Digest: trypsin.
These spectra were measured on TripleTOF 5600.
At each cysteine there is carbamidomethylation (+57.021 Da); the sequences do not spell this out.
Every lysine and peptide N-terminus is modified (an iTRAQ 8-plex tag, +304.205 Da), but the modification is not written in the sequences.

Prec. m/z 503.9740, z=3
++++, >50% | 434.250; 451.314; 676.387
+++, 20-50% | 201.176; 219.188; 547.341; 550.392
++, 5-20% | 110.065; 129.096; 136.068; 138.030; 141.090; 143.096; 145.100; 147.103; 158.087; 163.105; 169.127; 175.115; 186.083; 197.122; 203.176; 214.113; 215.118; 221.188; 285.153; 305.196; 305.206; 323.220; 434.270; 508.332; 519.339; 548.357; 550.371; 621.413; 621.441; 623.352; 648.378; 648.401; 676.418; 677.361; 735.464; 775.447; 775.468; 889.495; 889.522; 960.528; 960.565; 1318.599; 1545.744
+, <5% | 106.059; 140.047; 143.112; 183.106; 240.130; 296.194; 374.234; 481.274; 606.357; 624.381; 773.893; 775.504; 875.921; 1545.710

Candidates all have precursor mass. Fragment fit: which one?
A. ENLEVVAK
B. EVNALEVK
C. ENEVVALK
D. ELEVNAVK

(D)

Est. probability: 0.99
Annotation: 285.153 = int VNA, 434.250 = b1, 451.314 = y1, 519.339 = a2, 547.341 = b2, 550.392 = y2, 621.413 = y3, 648.378 = a3, 676.387 = b3, 735.464 = y4, 775.447 = b4, 889.495 = b5, 960.528 = b6